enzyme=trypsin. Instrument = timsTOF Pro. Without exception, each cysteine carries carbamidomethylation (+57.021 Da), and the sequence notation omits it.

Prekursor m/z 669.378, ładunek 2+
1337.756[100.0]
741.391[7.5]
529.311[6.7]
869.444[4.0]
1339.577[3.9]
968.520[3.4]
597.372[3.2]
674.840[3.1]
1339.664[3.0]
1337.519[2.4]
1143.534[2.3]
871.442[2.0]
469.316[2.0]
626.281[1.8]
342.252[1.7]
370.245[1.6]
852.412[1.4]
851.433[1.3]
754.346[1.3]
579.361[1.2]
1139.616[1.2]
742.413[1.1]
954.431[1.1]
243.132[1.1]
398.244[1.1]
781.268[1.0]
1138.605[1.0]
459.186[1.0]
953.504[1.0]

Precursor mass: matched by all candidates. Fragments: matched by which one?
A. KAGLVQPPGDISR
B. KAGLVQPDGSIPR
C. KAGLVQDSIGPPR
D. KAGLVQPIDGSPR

B = KAGLVQPDGSIPR. Count of matched b and y ions: 7 for A, 9 for B, 7 for C and 7 for D.

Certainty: firm, 99%
Peak identities: p = 1337.76, y7 = 741.39, y5 = 529.31, y8 = 869.44, y9 = 968.52, b6 = 597.37, b5 = 469.32, a4 = 342.25, b4 = 370.25, y8-NH3 = 852.41, y8-H2O = 851.43, b6-H2O = 579.36, y11 13C = 1139.62, y11 = 1138.61, b10 = 953.50